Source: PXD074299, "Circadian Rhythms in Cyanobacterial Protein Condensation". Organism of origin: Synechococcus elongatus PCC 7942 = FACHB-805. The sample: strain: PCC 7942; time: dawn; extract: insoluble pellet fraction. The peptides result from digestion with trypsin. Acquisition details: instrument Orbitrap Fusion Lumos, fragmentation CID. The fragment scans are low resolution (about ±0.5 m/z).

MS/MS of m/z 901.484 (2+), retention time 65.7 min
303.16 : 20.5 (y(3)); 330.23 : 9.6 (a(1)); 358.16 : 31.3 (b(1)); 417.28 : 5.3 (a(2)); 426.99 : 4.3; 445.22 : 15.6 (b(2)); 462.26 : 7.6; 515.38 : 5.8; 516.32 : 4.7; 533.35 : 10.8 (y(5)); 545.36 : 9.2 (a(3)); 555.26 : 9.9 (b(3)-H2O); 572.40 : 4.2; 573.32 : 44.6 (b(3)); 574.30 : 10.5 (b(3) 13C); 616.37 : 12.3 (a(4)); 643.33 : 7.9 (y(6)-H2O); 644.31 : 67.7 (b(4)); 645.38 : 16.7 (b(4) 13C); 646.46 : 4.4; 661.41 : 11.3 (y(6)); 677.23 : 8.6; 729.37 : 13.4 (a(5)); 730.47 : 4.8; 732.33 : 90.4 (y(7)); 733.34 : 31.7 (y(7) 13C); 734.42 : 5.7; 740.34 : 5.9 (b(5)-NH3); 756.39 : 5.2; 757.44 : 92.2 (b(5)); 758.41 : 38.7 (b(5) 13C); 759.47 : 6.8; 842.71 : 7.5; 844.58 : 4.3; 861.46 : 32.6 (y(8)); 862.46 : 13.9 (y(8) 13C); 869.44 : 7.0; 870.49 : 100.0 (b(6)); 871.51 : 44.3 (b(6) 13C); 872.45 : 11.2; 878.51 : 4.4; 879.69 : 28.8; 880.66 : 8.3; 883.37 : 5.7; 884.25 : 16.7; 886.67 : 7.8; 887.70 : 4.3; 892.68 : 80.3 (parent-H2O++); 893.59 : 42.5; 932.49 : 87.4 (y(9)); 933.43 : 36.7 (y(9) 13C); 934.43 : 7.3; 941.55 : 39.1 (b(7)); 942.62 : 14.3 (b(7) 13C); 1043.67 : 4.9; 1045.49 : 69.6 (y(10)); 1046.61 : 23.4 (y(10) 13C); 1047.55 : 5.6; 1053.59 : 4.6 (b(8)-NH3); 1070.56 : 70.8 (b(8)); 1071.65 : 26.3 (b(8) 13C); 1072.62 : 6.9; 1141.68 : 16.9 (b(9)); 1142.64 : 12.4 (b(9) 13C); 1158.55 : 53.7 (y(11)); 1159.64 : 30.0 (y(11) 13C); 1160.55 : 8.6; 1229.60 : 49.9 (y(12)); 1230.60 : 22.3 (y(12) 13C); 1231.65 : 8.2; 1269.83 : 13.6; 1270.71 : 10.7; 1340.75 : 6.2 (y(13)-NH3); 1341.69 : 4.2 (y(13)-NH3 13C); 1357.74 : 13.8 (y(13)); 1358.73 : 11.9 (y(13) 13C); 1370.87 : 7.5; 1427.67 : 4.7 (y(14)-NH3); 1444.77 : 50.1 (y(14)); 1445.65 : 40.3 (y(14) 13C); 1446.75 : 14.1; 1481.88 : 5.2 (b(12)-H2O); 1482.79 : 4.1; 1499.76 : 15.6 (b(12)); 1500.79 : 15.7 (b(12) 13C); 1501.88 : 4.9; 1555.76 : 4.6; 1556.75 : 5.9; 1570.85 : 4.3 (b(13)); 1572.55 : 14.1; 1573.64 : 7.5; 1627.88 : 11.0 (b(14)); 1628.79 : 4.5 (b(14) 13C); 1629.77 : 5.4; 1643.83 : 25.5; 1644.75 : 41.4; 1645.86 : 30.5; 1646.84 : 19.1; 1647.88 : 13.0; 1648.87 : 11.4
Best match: (+229.16)-QSQALIAEAQTEAGR (99%)
Modified residues: a TMT 6/10/11-plex tag on the N-terminus; Calculated mass: 1800.9533 Da; Matched intensity: 76%; Bonds covered: 13 of 14; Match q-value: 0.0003; Protein's organism: Synechococcus elongatus; Residues the ladder does not order: T11-E12